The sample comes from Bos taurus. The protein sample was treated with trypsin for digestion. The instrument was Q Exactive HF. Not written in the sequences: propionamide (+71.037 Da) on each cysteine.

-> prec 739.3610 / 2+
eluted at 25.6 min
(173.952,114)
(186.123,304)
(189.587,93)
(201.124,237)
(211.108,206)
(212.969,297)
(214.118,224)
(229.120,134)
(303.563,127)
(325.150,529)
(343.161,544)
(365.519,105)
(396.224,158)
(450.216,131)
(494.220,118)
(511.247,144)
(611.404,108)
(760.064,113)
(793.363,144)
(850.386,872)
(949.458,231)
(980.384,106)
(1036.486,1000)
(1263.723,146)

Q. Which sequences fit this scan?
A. EVNVSVGSQQSDTK
Confidence: 99%

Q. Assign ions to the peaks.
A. {"internal-VN-CO": 186.123, "a2": 201.124, "b2-H2O": 211.108, "internal-VN": 214.118, "b2": 229.120, "b3-H2O": 325.150, "b3": 343.161, "y4": 450.216, "b5-H2O": 511.247, "y7": 793.363, "y8": 850.386, "y9": 949.458, "y10": 1036.486}

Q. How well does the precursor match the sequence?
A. The theoretical value, m/z 739.3601, yields a relative error of +1.2 ppm.